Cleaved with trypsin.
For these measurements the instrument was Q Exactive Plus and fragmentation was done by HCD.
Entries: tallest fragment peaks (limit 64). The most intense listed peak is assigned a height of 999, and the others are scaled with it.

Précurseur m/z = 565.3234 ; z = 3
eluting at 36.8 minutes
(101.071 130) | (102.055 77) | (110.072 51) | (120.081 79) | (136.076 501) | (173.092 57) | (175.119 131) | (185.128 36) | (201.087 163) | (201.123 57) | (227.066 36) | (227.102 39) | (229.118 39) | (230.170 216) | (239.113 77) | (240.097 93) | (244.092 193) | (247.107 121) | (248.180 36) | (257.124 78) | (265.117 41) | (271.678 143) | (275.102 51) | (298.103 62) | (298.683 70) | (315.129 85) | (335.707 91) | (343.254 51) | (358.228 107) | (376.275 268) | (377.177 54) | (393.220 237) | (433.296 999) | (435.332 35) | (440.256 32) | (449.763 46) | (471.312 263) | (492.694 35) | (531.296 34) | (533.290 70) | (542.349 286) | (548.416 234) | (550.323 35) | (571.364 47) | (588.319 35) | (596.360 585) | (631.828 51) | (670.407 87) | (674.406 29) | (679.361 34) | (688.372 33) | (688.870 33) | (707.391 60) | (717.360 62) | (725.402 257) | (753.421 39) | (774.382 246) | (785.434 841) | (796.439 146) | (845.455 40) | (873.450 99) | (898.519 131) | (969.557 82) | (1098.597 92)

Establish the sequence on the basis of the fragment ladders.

Given a precursor m/z of 565.3234 and a charge of 3+, the neutral mass equals 1692.948 Da.

The y series goes from the C-terminus, and its starting value is water plus a proton (19.018):
y1 376.275: +357.257 = K(+229.16)
y2 433.296: +57.021 = G
y3 596.360: +163.064 = Y
y4 725.402: +129.042 = E
y5 796.439: +71.037 = A
From the end of the y ladder to the whole peptide (MH+): 897.52 = an unassigned stretch

b ladder, starting at 1.007 for a proton, read from the N-terminus:
b1 358.228: +357.221 = Q with the terminal +229.16
b2 471.312: +113.084 = L/I
b3 542.349: +71.037 = A
b4 670.407: +128.058 = Q
b5 785.434: +115.027 = D
b6 898.519: +113.085 = L/I
b7 969.557: +71.038 = A
b8 1098.597: +129.040 = E
(MH+ - H2O) less the final b ion: 577.35 = an unassigned stretch

Peptide: [TMT6plex]-QIAQDLAEYGK[TMT6plex] | calculated mass: 1692.945 Da. The ladders do not distinguish L from I.

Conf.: 99%
Matched peaks: 376.28 [y1], 433.30 [y2], 596.36 [y3], 298.68 [y3++], 725.40 [y4], 796.44 [y5], 358.23 [b1], 471.31 [b2], 542.35 [b3], 670.41 [b4], 785.43 [b5], 898.52 [b6], 969.56 [b7], 1098.60 [b8], 707.39 [y4-H2O], 173.09 [internal-AE-CO], 185.13 [internal-IA], 201.09 [internal-AE], 201.12 [internal-DL-CO], 229.12 [internal-DL], 244.09 [internal-QD], 315.13 [internal-AQD], 101.07 [imm(Q)], 102.06 [imm(E)], 136.08 [imm(Y)], 230.17 [whole tag]